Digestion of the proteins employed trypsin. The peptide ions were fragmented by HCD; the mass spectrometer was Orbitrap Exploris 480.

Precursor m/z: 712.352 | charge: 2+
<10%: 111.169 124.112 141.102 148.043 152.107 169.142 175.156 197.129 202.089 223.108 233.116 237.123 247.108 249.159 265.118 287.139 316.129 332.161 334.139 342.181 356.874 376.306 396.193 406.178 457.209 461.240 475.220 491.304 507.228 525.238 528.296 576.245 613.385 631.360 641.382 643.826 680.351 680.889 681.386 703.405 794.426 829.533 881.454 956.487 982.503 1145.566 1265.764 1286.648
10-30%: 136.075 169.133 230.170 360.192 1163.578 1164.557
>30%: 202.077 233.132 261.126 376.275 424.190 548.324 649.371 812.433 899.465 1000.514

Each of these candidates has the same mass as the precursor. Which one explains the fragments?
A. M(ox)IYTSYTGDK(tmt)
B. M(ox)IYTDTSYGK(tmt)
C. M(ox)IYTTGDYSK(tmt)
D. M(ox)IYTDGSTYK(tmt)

Option: A; peptide: M(ox)IYTSYTGDK(tmt). Per candidate, the matched b and y ions number 11 for A, 7 for B, 7 for C and 7 for D.

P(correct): 0.99
Explained peaks: 136.075 = imm Y, 197.129 = b2-CH4SO, 230.170 = cleaved tag, 233.132 = a2, 237.123 = internal-YT-CO, 247.108 = internal-YT-H2O, 261.126 = b2, 265.118 = internal-YT, 360.192 = b3-CH4SO, 376.275 = y1, 396.193 = a3, 406.178 = b3-H2O, 424.190 = b3, 461.240 = b4-CH4SO, 491.304 = y2, 507.228 = b4-H2O, 525.238 = b4, 548.324 = y3, 631.360 = y4-H2O, 649.371 = y4, 680.351 = prec-CH4SO++, 794.426 = y5-H2O, 812.433 = y5, 881.454 = y6-H2O, 899.465 = y6, 982.503 = y7-H2O, 1000.514 = y7, 1145.566 = y8-H2O, 1163.578 = y8